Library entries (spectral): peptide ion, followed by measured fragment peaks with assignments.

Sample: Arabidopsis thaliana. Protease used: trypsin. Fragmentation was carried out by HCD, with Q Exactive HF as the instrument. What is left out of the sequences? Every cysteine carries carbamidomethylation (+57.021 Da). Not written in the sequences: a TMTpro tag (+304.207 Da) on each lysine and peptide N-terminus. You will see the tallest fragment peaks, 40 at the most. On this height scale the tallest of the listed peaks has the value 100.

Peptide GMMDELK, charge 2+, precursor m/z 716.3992
110.072 = 10, 120.081 = 10, 136.076 = 12, 173.150 = 7, 175.119 = 17
230.171 = 59, 232.141 = 100, 232.177 = 9, 305.215 = 45 = whole tag, 353.689 = 8
362.236 = 15 = b1, 382.199 = 18, 388.288 = 18, 390.304 = 12, 418.299 = 20
419.238 = 12, 420.242 = 59, 444.220 = 88, 451.320 = 46 = y1, 491.316 = 10
493.277 = 14 = b2, 518.308 = 8, 519.310 = 41, 564.405 = 17 = y2, 616.363 = 19
624.317 = 8 = b3, 673.381 = 9, 689.415 = 14, 693.448 = 14 = y3, 739.344 = 30 = b4
763.391 = 12, 834.428 = 29, 868.386 = 25 = b5, 870.433 = 14, 947.512 = 7
981.469 = 11 = b6, 1127.578 = 8, 1274.653 = 12, 1275.659 = 18, 1276.663 = 26
How sure: 99%

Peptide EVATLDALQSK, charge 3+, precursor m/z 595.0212
101.072 = 15 = immonium Q, 102.055 = 21 = immonium E, 104.053 = 8, 110.072 = 17, 120.081 = 79
136.076 = 39, 159.092 = 9, 173.129 = 29, 175.119 = 27, 187.071 = 11
199.108 = 9, 201.124 = 22, 215.139 = 9, 229.119 = 8, 230.171 = 35
305.214 = 31 = whole tag, 330.166 = 8 = internal TLD, 388.288 = 16, 392.247 = 21, 418.298 = 19
434.257 = 21 = b1, 451.320 = 100 = y1, 533.326 = 14 = b2, 538.352 = 27 = y2, 550.387 = 13
564.404 = 8, 566.347 = 13, 590.345 = 8 = y8^2+, 604.363 = 25 = b3, 647.364 = 13
650.292 = 31, 666.411 = 9 = y3, 675.397 = 8 = y10^2+, 687.399 = 13 = b4-H2O, 705.411 = 21 = b4
776.411 = 44, 797.361 = 33, 875.481 = 12, 910.442 = 10, 933.521 = 15 = b6
How sure: 99%

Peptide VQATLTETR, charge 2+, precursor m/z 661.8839
101.072 = 29 = immonium Q, 158.093 = 14 = y1-NH3, 175.119 = 63 = y1, 200.103 = 20, 216.098 = 10
230.171 = 33, 242.150 = 9, 271.140 = 12, 276.167 = 45 = y2, 286.151 = 12
303.178 = 11, 305.214 = 27 = whole tag, 374.215 = 15, 376.288 = 11 = a1, 390.304 = 10
398.198 = 13, 404.283 = 20 = b1, 418.299 = 35, 445.253 = 22, 451.320 = 19
532.343 = 10 = b2, 533.326 = 29, 548.374 = 13, 573.311 = 20, 603.379 = 10 = b3
644.348 = 46, 648.353 = 100, 704.428 = 12 = b4, 755.381 = 17, 772.407 = 47
795.388 = 18, 885.491 = 25, 919.483 = 12 = y8, 1013.548 = 9, 1149.623 = 9
1162.631 = 16, 1163.627 = 26, 1165.637 = 41, 1166.640 = 50, 1167.644 = 65
How sure: 99%

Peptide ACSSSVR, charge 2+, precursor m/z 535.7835
112.087 = 18 = immonium R-NH3, 115.087 = 7, 116.071 = 6, 149.045 = 7, 158.093 = 20 = y1-NH3
167.056 = 25, 175.119 = 81 = y1, 230.171 = 17, 239.095 = 7, 257.161 = 7 = y2-NH3
272.136 = 8, 274.187 = 6 = y2, 281.051 = 6, 299.062 = 76, 305.215 = 10 = whole tag
344.977 = 14, 359.029 = 11, 376.252 = 10 = b1, 415.037 = 16, 503.285 = 6
517.285 = 6, 518.288 = 26, 623.314 = 8 = b3, 695.315 = 8 = y6, 710.347 = 10 = b4
779.367 = 12 = b5-H2O, 797.379 = 18 = b5, 841.394 = 14, 893.392 = 6, 895.402 = 8
896.406 = 12, 897.410 = 12, 898.415 = 18, 910.420 = 48, 912.426 = 46
913.431 = 64, 914.431 = 75, 915.438 = 96, 916.439 = 100, 941.427 = 6
How sure: 99%